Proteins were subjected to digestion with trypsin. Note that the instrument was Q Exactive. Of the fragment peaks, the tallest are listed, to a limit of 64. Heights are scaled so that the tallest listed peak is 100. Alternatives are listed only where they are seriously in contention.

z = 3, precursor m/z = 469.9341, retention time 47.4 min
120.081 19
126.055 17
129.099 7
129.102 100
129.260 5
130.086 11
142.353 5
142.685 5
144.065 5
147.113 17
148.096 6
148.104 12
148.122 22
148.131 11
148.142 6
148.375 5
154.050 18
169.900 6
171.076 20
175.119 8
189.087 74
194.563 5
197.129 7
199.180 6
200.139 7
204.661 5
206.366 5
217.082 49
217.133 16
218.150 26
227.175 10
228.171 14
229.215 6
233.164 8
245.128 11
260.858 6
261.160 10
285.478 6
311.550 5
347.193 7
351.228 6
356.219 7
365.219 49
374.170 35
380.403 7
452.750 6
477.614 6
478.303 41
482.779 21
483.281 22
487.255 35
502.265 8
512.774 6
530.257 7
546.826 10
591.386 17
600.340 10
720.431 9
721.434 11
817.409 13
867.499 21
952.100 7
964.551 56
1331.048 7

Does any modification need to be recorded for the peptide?
No reportable modification.

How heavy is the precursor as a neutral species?
1406.780 Da, calculated as (m/z − 1.00728) × 3.

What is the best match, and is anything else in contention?
SEVKPFEIIFAK
How sure: 99%

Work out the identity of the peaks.
147.113 → y1
218.150 → y2
365.219 → y3
478.303 → y4
591.386 → y5
720.431 → y6
867.499 → y7
964.551 → y8
482.779 → y8^2+
546.826 → y9^2+
217.082 → b2
817.409 → b7
129.102 → y1-H2O
130.086 → y1-NH3
200.139 → y2-H2O
189.087 → a2
199.180 → internal II-CO
217.133 → internal PF-CO
227.175 → internal II
228.171 → internal VK
233.164 → internal IF-CO
245.128 → internal PF
261.160 → internal IF
356.219 → internal EII
374.170 → internal PFE
487.255 → internal PFEI
502.265 → internal KPFE
600.340 → internal PFEII
120.081 → imm. F
483.281 → y8^2+ isotope

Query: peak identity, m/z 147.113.
m/z 147.113 is labelled y1, which refers to the last residue (K), charge 1+.

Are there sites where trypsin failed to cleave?
Zero.

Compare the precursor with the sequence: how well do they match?
From the calculated m/z, 469.9343, an error of -0.3 ppm follows.